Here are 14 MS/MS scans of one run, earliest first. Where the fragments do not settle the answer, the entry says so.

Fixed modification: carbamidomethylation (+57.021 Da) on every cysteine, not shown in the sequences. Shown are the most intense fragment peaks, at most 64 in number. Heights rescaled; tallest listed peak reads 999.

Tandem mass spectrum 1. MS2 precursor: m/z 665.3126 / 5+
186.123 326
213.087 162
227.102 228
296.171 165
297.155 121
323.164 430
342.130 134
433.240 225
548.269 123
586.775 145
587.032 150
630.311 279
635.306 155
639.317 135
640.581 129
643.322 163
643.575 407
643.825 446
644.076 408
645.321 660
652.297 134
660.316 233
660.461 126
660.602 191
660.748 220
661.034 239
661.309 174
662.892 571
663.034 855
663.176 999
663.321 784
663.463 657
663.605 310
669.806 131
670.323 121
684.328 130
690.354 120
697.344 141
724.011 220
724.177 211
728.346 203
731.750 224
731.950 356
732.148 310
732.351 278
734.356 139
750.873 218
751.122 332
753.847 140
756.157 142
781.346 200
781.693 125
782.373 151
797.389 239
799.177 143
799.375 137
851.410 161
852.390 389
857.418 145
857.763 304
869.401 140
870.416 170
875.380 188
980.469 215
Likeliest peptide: [Gln->pyro-Glu]-QGKPEEEAKPDEQGQDEGKPEKQGKSDGEGK
Estimated confidence: 0.90
Backbone bonds with an ion: 9 of 30
Fragment assignments: 186.123: y2-H2O, 297.155: b3, 630.311: y12^2, 652.297: b6, 661.309: b12^2, 753.847: b14^2, 781.346: b7, 781.693: y22^3, 852.390: b8, 875.380: b16^2, 980.469: b9

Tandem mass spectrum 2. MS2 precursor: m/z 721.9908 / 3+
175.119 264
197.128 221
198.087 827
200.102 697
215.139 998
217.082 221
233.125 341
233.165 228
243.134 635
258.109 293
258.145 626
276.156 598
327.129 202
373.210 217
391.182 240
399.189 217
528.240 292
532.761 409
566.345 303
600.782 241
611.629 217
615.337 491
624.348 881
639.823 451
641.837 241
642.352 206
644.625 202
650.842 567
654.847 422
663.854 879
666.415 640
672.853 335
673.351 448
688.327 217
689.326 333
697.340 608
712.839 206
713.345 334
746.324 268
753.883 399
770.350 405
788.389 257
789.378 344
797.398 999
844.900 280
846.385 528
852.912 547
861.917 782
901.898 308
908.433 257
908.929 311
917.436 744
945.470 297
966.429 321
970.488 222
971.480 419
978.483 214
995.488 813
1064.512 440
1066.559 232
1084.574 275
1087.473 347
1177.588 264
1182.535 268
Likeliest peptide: GSAQESLDTIS[Phospho]PKNQHDEK
Estimated confidence: 0.99
Backbone bonds with an ion: 7 of 18
Protein match: Microtubule-associated protein 2 (Map2, P20357)
Protein positions: 598-616
Fragment assignments: 198.087: b3-H2O, 258.145: y2-H2O, 276.156: y2, 327.129: b4-NH3, 391.182: y3, 528.240: y4, 532.761: y9-H3PO4^2, 639.823: y11-H3PO4^2, 689.326: prec-H3PO4^3, 697.340: y12-H3PO4^2, 746.324: y12^2, 753.883: y13-H3PO4^2, 770.350: y6, 797.398: y14-H3PO4^2, 846.385: y14^2, 861.917: y15-H3PO4^2, 901.898: y15-H2O^2, 966.429: y16-NH3^2, 995.488: y8, 1064.512: y9-H3PO4, 1177.588: y10-H3PO4

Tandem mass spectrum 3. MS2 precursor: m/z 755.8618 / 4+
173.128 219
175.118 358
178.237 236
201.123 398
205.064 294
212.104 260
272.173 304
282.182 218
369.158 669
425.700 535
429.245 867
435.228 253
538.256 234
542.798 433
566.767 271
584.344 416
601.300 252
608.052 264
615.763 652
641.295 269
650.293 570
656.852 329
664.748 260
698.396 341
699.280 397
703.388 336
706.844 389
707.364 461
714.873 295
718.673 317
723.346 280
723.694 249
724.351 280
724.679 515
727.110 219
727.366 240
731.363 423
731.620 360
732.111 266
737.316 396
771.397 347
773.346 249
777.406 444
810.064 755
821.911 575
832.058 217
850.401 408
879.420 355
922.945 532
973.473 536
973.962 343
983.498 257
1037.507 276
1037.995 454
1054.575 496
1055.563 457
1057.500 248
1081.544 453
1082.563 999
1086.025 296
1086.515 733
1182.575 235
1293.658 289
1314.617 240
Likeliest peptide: RRS[Phospho]AGELPGATSDTNDIDTTAASRPGPAR
Estimated confidence: 0.90
Backbone bonds with an ion: 11 of 28
Protein match: SH2B adapter protein 3 (Sh2b3, O09039)
Protein positions: 127-155
Fragment assignments: 175.118: y1, 369.158: b6^2, 425.700: b7^2, 538.256: b10^2, 542.798: y11^2, 656.852: y13^2, 724.351: y22^3, 724.679: y22^3+i, 731.363: prec-H3PO4^4, 731.620: prec-H3PO4^4+i, 737.316: b6, 771.397: y15^2, 821.911: y16^2, 850.401: b7, 879.420: y17^2, 922.945: y18^2, 973.473: y19^2, 1037.507: y21^2, 1057.500: b10-H2O, 1086.025: y22^2, 1182.575: y12-NH3

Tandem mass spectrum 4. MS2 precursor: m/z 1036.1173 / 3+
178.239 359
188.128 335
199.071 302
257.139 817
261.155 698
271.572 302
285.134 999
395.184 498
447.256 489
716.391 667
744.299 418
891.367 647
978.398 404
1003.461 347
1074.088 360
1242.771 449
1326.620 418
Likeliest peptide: HFQDSEFSSSQGEDENVAKTS[Phospho]PTASVNK
Estimated confidence: 0.60
Alternatives: HFQDSEFSSS[Phospho]QGEDENVAKTSPTASVNK, probability 0.10; HFQDSEFSS[Phospho]SQGEDENVAKTSPTASVNK, probability 0.10; HFQDSEFSSSQGEDENVAKT[Phospho]SPTASVNK, probability 0.10
Protein match: Soluble lamin-associated protein of 75 kDa (Fam169a, Q5XG69)
Protein positions: 339-366
Fragment assignments for the leading candidate: 257.139: a2, 261.155: y2, 285.134: b2, 395.184: b3-H2O, 447.256: y4, 716.391: y7, 744.299: b6, 891.367: b7, 978.398: b8, 1003.461: prec-H3PO4^3

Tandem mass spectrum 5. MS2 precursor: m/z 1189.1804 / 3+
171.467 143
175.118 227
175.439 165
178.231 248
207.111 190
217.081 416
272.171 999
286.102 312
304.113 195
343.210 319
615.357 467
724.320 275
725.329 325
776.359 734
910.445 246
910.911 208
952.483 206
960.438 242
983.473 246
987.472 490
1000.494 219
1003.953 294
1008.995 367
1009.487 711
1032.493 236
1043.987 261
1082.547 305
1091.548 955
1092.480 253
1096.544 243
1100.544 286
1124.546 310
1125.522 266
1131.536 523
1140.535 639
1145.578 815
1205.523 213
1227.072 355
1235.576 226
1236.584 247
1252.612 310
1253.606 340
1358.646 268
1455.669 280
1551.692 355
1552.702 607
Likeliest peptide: TDSFSNTASSPDATS[Phospho]PTGPLPSDQHQEDSGKAPR
Estimated confidence: 0.70
Alternatives: TDSFSNTASS[Phospho]PDATSPTGPLPSDQHQEDSGKAPR, probability 0.10
Fragment assignments for the leading candidate: 175.118: y1, 217.081: b2, 272.171: y2, 286.102: b3-H2O, 304.113: b3, 343.210: y3, 615.357: y6, 776.359: y14^2, 987.472: y9, 1000.494: y19-NH3^2, 1008.995: y19^2, 1092.480: y20^2, 1124.546: y10, 1235.576: y11-NH3, 1236.584: y11-NH3+i, 1252.612: y11, 1253.606: y11+i, 1551.692: y14, 1552.702: y14+i

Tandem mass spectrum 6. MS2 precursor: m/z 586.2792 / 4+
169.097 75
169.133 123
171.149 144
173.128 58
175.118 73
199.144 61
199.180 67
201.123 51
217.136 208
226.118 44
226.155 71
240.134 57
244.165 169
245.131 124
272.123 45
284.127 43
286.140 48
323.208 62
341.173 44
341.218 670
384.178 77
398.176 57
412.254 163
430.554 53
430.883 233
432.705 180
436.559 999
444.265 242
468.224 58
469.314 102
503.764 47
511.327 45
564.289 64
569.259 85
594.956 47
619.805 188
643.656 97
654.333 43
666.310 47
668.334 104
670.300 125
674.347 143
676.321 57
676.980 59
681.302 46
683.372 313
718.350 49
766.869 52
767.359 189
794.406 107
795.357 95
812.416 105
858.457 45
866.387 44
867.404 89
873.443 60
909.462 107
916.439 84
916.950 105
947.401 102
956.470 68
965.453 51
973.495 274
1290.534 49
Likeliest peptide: KIMAPPERDMS[Phospho]PPEGDVAPPK
Estimated confidence: 0.90
Backbone bonds with an ion: 9 of 20
Protein match: Capping protein inhibiting regulator of actin like (Cracdl, E9Q3M9)
Fragment assignments: 226.155: y2-H2O, 244.165: y2, 272.123: int(GDV), 286.140: int(DVA), 323.208: y3-H2O, 341.218: y3, 412.254: y4, 444.265: b4, 503.764: y10^2, 511.327: y5, 569.259: int(PEGDVA), 619.805: b11-H3PO4^2, 668.334: b12-H3PO4^2, 683.372: y7, 794.406: y8-H2O, 812.416: y8, 867.404: b16-H3PO4^2, 909.462: y9, 916.950: b17-H3PO4^2

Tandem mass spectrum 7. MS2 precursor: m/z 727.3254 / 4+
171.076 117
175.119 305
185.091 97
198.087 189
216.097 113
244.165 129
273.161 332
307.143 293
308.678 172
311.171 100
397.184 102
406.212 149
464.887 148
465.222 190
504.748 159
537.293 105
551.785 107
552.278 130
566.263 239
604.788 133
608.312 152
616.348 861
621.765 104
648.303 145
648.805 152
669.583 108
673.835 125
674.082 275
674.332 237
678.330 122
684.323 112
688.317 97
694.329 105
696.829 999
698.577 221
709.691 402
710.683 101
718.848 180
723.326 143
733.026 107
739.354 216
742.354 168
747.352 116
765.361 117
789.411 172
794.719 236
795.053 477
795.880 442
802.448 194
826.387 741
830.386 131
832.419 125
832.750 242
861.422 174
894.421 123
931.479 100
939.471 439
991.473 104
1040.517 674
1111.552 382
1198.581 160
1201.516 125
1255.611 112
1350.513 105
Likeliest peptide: QSLGES[Phospho]PRTLS[Phospho]PTPSAEGYQDVRDR
Estimated confidence: 0.70
Alternatives: QSLGES[Phospho]PRT[Phospho]LSPTPSAEGYQDVRDR, probability 0.05; QS[Phospho]LGESPRTLS[Phospho]PTPSAEGYQDVRDR, probability 0.05; QSLGESPRT[Phospho]LS[Phospho]PTPSAEGYQDVRDR, probability 0.05
Protein match: Actin-binding LIM protein 1 (Ablim1, Q8K4G5)
Protein positions: 465-489
Fragment assignments for the leading candidate: 175.119: y1, 198.087: b2-H2O, 216.097: b2, 273.161: y4^2, 311.171: b3-H2O, 464.887: y12^3, 465.222: y12^3+i, 504.748: y8^2, 566.263: b10-H2O^2, 604.788: y10^2, 648.303: y11^2, 648.805: y11^2+i, 688.317: y12-NH3^2, 696.829: y12^2, 742.354: y19^3, 747.352: y13^2, 795.880: y14^2, 830.386: y15-H3PO4^2, 991.473: y8-NH3
Probable co-eluting peptide: AGAGSATLSMAYAGAR (2+), giving 608.312: y6, 739.354: y7, 826.387: y8, 939.471: y9, 1040.517: y10, 1111.552: y11, 1255.611: y13

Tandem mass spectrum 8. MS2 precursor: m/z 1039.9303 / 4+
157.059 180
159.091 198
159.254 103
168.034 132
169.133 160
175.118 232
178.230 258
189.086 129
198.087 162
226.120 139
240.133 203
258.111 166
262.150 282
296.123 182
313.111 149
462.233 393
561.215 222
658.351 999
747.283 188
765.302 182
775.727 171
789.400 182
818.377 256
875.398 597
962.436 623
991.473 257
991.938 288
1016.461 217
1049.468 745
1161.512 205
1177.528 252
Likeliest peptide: TSSSSEWPSEPSKGNS[Phospho]LDSDECSLSSGTQSSGCPVAESR
Estimated confidence: 0.15
Alternatives: TSSSSEWPSEPS[Phospho]KGNSLDSDECSLSSGTQSSGCPVAESR, probability 0.15; TSSSSEWPSEPSKGNSLDSDECSLS[Phospho]SGTQSSGCPVAESR, probability 0.10; TSSSSEWPSEPSKGNSLDS[Phospho]DECSLSSGTQSSGCPVAESR, probability 0.10
Fragment assignments for the leading candidate: 159.091: imm. W, 175.118: y1, 189.086: b2, 258.111: b3-H2O, 262.150: y2, 462.233: y4, 561.215: b6-H2O, 658.351: y6, 747.283: b7-H2O, 765.302: b7, 818.377: y7, 875.398: y8, 962.436: y9, 1049.468: y10, 1177.528: y11

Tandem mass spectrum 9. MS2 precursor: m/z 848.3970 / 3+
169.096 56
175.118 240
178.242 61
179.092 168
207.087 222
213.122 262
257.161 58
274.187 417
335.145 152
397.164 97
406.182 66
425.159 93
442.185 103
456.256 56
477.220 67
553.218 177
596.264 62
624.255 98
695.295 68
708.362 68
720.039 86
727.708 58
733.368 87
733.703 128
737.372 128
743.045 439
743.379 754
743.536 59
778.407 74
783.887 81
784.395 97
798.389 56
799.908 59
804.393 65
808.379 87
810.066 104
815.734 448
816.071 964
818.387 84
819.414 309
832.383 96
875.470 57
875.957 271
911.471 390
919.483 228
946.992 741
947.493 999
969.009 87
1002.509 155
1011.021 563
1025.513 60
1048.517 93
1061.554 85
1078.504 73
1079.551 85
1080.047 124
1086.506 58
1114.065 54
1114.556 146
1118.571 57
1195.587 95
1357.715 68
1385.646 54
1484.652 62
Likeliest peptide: S[Phospho]MSHQAAIASQRFEGTTSLGEVR
Estimated confidence: 0.55
Alternatives: SMS[Phospho]HQAAIASQRFEGTTSLGEVR, probability 0.45
Protein match: Vacuolar protein sorting-associated protein 26B (Vps26b, Q8C0E2)
Protein positions: 302-324
Fragment assignments for the leading candidate: 175.118: y1, 257.161: y2-NH3, 274.187: y2, 425.159: b4-H3PO4, 553.218: b5-H3PO4, 624.255: b6-H3PO4, 695.295: b7-H3PO4, 720.039: y20^3, 783.887: y14^2, 784.395: y14^2+i, 808.379: b8-H3PO4, 815.734: prec-H3PO4^3, 816.071: prec-H3PO4^3+i, 819.414: y15^2, 875.957: y16^2, 911.471: y17^2, 919.483: y9, 946.992: y18^2, 947.493: y18^2+i, 1002.509: y19-NH3^2, 1011.021: y19^2, 1048.517: y10, 1079.551: y20^2, 1080.047: y20^2+i, 1086.506: b21-H3PO4^2, 1114.065: y21-H2O^2, 1114.556: y21-NH3^2, 1195.587: y11

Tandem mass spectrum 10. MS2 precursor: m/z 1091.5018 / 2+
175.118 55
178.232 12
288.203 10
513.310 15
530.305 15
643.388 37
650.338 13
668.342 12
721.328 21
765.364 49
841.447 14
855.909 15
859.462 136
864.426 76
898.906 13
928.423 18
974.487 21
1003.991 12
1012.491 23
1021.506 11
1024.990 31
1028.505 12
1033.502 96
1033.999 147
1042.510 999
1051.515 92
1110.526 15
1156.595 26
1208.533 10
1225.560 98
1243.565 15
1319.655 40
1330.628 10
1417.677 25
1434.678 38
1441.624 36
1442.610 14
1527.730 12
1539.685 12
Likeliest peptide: GLGEHRDYLS[Phospho]DSELNQLR
Estimated confidence: 0.98
Backbone bonds with an ion: 9 of 17
Protein match: Protein bassoon (Bsn, O88737)
Protein positions: 3013-3030
Fragment assignments: 175.118: y1, 288.203: y2, 530.305: y4, 643.388: y5, 650.338: b6, 721.328: b13-H3PO4^2, 765.364: b7, 841.447: y7-H2O, 859.462: y7, 864.426: y14-H3PO4^2, 898.906: b16-H3PO4^2, 928.423: b8, 974.487: y8, 1042.510: prec-H3PO4^2, 1110.526: b10-H3PO4, 1156.595: y10-H3PO4, 1225.560: b11-H3PO4, 1319.655: y11-H3PO4, 1434.678: y12-H3PO4, 1441.624: b13-H3PO4

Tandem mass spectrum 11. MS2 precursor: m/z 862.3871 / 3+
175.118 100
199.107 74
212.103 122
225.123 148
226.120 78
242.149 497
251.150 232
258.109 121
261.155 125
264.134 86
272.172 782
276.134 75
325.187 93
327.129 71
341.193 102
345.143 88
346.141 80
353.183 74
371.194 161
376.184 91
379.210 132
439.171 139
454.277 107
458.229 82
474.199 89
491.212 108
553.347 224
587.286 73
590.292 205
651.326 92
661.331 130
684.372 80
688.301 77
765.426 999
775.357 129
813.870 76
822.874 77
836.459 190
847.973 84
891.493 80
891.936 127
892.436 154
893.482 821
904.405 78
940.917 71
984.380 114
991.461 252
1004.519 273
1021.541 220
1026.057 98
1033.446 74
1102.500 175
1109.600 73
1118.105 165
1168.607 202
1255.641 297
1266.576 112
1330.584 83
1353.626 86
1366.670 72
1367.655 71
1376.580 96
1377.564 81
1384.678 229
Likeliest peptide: FGSADNIPNLKDS[Phospho]LEEGQVDDGGK
Estimated confidence: 0.90
Backbone bonds with an ion: 7 of 23
Protein match: Transmembrane and coiled-coil domains protein 1 (Tmcc1, Q69ZZ6)
Protein positions: 376-399
Fragment assignments: 261.155: y3, 264.134: a3, 376.184: y4, 491.212: y5, 688.301: b7-NH3, 775.357: y8, 891.936: y17-H3PO4^2, 892.436: y17-H3PO4^2+i, 904.405: y9, 940.917: y17^2, 1033.446: y10, 1330.584: y13-H3PO4

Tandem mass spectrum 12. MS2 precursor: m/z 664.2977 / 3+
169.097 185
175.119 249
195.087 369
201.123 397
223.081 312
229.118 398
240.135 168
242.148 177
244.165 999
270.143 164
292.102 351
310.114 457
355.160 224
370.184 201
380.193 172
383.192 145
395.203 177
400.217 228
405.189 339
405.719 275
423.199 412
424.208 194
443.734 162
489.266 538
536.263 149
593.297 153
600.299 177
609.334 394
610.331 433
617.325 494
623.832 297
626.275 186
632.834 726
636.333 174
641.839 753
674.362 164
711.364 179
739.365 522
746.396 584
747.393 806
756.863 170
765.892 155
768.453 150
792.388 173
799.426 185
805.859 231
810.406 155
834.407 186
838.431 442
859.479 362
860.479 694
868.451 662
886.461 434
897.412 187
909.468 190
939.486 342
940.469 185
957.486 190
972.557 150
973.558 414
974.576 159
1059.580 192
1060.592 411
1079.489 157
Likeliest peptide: VEQALS[Phospho]EVASS[Phospho]LQSSAPK
Estimated confidence: 0.98
Backbone bonds with an ion: 5 of 17
Protein match: Tetratricopeptide repeat protein 7B (Ttc7b, E9Q6P5)
Protein positions: 668-685
Fragment assignments: 201.123: a2, 229.118: b2, 244.165: y2, 400.217: y8-H3PO4^2, 443.734: y9-H3PO4^2, 489.266: y5, 600.299: y6-NH3, 617.325: y6, 739.365: b7-H3PO4, 799.426: y8-H3PO4, 838.431: b8-H3PO4, 886.461: y9-H3PO4, 897.412: y8, 909.468: b9-H3PO4

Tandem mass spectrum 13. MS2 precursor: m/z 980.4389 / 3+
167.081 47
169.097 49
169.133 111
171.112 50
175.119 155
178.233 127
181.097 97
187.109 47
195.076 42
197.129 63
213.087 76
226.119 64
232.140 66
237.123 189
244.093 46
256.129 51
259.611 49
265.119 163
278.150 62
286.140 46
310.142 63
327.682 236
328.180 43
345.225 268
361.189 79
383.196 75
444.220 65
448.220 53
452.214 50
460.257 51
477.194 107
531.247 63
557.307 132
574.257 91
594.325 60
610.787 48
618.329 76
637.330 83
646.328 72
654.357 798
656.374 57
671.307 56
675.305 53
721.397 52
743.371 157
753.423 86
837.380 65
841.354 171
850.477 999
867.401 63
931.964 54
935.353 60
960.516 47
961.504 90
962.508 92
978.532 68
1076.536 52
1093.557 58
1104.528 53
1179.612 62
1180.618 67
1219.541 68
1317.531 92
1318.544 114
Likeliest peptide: TYET[Phospho]PPPS[Phospho]PGLDPTFSNQPVPPDAVR
Estimated confidence: 0.98
Backbone bonds with an ion: 10 of 25
Protein match: MAGUK p55 subfamily member 2 (Mpp2, Q9WV34)
Protein positions: 114-139
Fragment assignments: 169.133: int(PV-CO), 171.112: int(GL), 175.119: y1, 197.129: int(PV), 213.087: int(DP), 226.119: int(QP), 237.123: a2, 265.119: b2, 286.140: int(GLD), 310.142: int(PPD), 327.682: y6^2, 345.225: y3, 383.196: int(PGLD), 460.257: y4, 477.194: b4-H3PO4, 557.307: y5, 574.257: b5-H3PO4, 637.330: y6-NH3, 654.357: y6, 671.307: b6-H3PO4, 675.305: int(PTFSNQ), 753.423: y7, 850.477: y8, 935.353: b8-H3PO4, 960.516: y9-H2O, 961.504: y9-NH3, 962.508: y9-NH3+i, 978.532: y9, 1179.612: y11, 1180.618: y11+i, 1317.531: b12-H3PO4, 1318.544: b12-H3PO4+i

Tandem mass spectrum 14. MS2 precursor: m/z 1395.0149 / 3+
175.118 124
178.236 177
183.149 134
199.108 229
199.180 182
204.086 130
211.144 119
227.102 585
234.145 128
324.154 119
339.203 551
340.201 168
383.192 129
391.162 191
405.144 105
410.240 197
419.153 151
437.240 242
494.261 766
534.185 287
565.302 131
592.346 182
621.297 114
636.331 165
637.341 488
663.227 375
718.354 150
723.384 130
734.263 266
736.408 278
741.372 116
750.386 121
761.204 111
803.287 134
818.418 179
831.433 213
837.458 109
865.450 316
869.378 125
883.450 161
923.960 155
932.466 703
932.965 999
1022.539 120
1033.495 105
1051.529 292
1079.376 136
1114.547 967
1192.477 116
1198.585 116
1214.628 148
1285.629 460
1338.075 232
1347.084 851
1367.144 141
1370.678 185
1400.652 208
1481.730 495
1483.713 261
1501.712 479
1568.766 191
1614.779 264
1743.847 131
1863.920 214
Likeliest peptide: LLPEPLQASLWS[Phospho]PSAVCGMTTPPTSPGNVPADLSHPYSK
Estimated confidence: 0.55
Alternatives: LLPEPLQAS[Phospho]LWSPSAVCGMTTPPTSPGNVPADLSHPYSK, probability 0.20; LLPEPLQASLWSPS[Phospho]AVCGMTTPPTSPGNVPADLSHPYSK, probability 0.10; LLPEPLQASLWSPSAVCGMTT[Phospho]PPTSPGNVPADLSHPYSK, probability 0.05
Protein match: Hamartin (Tsc1, Q9EP53)
Protein positions: 337-375
Fragment assignments for the leading candidate: 199.108: y3^2, 199.180: a2, 234.145: y2, 324.154: int(PEP), 339.203: int(PLQ), 383.192: int(PPTS), 391.162: int(GMTT), 410.240: int(PLQA), 437.240: int(LPEP), 494.261: y4, 621.297: int(PADLSH), 636.331: int(PEPLQA), 718.354: y6, 741.372: y14^2, 831.433: y7, 923.960: y18-NH3^2, 932.466: y18^2, 932.965: y18^2+i, 1114.547: y10, 1481.730: y14, 1568.766: y15, 1863.920: y18

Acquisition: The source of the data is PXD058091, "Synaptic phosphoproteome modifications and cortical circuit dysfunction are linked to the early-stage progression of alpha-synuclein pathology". The origin of the sample is Mus musculus. Experimental condition: strain: C57; material: sensorimotor cortex homogenate; treatment: alpha-synuclein preformed fibrils; time: 3 months post-injection; extract: phosphopeptide enrichment (PolyMAC). For digestion, trypsin was used. The peptide ions were fragmented by HCD; the mass spectrometer was Orbitrap Fusion Lumos.